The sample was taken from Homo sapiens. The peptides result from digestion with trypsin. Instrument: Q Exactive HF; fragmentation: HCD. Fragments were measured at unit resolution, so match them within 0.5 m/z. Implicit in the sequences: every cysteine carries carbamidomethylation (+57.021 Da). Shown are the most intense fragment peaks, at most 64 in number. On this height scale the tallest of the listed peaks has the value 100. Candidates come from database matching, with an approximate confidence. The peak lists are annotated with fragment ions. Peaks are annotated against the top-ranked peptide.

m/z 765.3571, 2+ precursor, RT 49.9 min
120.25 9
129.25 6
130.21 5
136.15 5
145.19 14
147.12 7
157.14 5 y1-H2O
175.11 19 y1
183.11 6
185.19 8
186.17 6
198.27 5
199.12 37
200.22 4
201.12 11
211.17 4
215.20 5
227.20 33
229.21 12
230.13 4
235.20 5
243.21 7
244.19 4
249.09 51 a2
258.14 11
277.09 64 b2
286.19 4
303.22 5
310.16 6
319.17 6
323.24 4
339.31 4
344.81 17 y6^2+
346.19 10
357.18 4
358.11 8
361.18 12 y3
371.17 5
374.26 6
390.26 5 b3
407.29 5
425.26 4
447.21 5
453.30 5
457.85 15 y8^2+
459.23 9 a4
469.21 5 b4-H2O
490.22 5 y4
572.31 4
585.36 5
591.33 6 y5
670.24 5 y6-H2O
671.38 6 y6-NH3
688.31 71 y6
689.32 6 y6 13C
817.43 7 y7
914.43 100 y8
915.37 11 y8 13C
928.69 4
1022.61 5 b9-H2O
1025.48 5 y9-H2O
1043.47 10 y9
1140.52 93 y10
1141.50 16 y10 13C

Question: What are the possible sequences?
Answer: FEIPEPEPTEADR (99%)

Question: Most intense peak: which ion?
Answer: Ion: y8. m/z: 914.43. Corresponds to the last 8 residues (PEPTEADR), charge 1+.

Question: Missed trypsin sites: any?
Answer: None were missed.